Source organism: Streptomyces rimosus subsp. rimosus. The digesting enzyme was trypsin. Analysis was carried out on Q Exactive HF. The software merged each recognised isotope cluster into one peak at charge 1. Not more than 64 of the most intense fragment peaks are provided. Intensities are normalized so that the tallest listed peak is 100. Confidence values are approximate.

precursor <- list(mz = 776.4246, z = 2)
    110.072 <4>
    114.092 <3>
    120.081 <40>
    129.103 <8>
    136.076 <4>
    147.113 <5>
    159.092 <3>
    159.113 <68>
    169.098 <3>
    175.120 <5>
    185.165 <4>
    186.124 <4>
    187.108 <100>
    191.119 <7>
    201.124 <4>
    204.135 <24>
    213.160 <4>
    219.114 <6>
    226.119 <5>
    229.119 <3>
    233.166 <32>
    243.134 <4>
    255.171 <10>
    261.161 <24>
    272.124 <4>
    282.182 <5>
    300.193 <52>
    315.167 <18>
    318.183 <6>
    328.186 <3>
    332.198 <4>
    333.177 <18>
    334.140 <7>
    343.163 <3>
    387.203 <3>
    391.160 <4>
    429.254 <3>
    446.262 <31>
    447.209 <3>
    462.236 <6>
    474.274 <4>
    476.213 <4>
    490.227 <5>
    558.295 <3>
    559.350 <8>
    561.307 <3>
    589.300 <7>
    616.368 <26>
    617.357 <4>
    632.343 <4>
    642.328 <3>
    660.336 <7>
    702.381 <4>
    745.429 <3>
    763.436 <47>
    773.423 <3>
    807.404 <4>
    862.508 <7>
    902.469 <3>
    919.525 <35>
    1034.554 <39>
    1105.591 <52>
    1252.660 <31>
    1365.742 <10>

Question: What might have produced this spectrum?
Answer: SVLFADGVFGLLEGK
How sure: 99%

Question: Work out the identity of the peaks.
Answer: 120.081: immonium F; 129.103: y1-H2O; 147.113: y1; 159.113: a2; 169.098: b2-H2O; 185.165: int. VL-CO; 186.124: y2-H2O; 187.108: b2; 191.119: int. FA-CO; 204.135: y2; 213.160: int. VL; 219.114: int. FA; 233.166: int. LF-CO; 243.134: int. LE; 261.161: int. LF; 272.124: int. DGV; 282.182: b3-H2O; 300.193: b3; 315.167: y3-H2O; 318.183: int. FGL; 332.198: int. LFA; 333.177: y3; 334.140: int. FAD; 343.163: int. ADGV; 391.160: int. FADG; 429.254: b4-H2O; 446.262: y4; 559.350: y5; 616.368: y6; 745.429: y7-H2O; 763.436: y7; 862.508: y8; 919.525: y9; 1034.554: y10; 1105.591: y11; 1252.660: y12; 1365.742: y13

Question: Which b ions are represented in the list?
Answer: b2 and b3.

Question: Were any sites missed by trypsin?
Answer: None were missed.

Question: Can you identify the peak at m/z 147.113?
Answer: The ion y1 gives the peak at m/z 147.113; it corresponds to the last residue (K), charge 1+.

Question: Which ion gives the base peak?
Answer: What appears at m/z 187.108 is b2, namely the first 2 residues (SV), charge 1+.